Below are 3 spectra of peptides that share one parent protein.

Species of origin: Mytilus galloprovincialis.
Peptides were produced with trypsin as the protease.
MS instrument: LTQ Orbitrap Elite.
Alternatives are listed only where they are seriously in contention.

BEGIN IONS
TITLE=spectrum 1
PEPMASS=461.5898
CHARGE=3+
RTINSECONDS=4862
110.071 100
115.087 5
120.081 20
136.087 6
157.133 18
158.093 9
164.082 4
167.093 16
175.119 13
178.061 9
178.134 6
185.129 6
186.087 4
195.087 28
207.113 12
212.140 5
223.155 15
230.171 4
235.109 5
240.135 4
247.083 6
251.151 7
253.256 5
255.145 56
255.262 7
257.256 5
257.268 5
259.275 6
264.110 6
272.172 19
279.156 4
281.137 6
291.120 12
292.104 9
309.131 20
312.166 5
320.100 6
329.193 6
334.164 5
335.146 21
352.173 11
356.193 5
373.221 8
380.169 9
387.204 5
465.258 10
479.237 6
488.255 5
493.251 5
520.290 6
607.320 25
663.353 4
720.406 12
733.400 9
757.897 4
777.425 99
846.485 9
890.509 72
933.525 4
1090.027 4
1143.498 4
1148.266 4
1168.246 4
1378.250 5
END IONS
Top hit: LANGHLGISFTPR
Reliability: 99%
Annotated peaks: 110.07 -> Imm-H, 120.08 -> Imm-F, 157.13 -> a2, 158.09 -> y1-NH3, 167.09 -> internal-GH-CO, 175.12 -> y1, 185.13 -> b2, 186.09 -> internal-AN, 195.09 -> internal-GH, 207.11 -> internal-SF-CO, 223.16 -> internal-HL-CO, 235.11 -> internal-SF, 251.15 -> internal-HL, 255.15 -> y2-NH3, 272.17 -> y2, 309.13 -> internal-NGH, 356.19 -> b4, 373.22 -> y3, 380.17 -> internal-ANGH, 465.26 -> a5, 493.25 -> b5, 520.29 -> y4, 607.32 -> y5, 663.35 -> b7, 720.41 -> y6, 777.43 -> y7, 890.51 -> y8

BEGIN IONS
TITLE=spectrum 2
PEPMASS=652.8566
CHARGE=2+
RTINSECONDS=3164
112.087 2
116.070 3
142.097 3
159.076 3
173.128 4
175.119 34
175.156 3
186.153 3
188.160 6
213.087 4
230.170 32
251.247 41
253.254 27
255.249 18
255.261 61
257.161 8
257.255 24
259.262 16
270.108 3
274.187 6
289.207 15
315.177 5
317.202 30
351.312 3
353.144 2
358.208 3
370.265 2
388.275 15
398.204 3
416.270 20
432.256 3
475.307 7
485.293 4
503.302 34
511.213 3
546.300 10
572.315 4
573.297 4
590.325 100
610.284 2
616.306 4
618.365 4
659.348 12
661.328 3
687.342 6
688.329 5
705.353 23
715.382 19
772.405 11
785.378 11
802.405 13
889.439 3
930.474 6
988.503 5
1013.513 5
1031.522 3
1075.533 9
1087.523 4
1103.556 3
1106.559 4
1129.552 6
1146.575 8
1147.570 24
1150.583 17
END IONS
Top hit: [TMT6plex]-SVSPN[Deamidated]GTGTVR
Reliability: 99%
Annotated peaks: 112.09 -> Imm-R-NH3, 159.08 -> internal-GT, 175.12 -> y1, 213.09 -> internal-PN[Deamidated], 230.17 -> intact tag, 257.16 -> y2-NH3, 270.11 -> internal-PN[Deamidated]G, 274.19 -> y2, 289.21 -> a1, 317.20 -> b1, 358.21 -> y3-NH3, 388.28 -> a2, 416.27 -> b2, 432.26 -> y4, 475.31 -> a3, 485.29 -> b3-H2O, 503.30 -> b3, 572.32 -> y6-H2O, 573.30 -> y6-NH3, 590.33 -> y6, 687.34 -> y7-H2O, 688.33 -> y7-NH3, 705.35 -> y7, 715.38 -> b5, 772.41 -> b6, 785.38 -> y8-NH3, 802.41 -> y8, 889.44 -> y9, 930.47 -> b8, 988.50 -> y10, 1013.51 -> b9-H2O, 1031.52 -> b9

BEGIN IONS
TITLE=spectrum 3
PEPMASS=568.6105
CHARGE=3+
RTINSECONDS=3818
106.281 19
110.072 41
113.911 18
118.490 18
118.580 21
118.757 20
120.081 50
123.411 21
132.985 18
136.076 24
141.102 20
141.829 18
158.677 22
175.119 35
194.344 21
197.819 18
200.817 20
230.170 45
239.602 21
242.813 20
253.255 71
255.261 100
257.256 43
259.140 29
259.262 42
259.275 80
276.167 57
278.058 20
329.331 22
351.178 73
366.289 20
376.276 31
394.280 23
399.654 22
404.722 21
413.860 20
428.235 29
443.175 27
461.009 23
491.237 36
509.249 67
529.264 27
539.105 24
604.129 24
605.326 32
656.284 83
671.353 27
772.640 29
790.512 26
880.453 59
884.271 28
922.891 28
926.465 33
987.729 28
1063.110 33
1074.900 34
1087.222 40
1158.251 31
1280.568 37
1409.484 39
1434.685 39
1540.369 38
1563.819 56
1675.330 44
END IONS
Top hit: NVHASM[Oxidation]PAQFTIDTR
Reliability: 99%
Annotated peaks: 110.07 -> Imm-H, 120.08 -> Imm-F, 175.12 -> y1, 259.14 -> y2-NH3, 276.17 -> y2, 351.18 -> b3, 443.18 -> internal-HASM[Oxidation], 491.24 -> b5-H2O, 509.25 -> b5, 605.33 -> y5, 656.28 -> b6, 880.45 -> y7

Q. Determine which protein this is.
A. Calponin-homology (CH) domain-containing protein (MGAL_10B092334B, A0A8B6CEG0).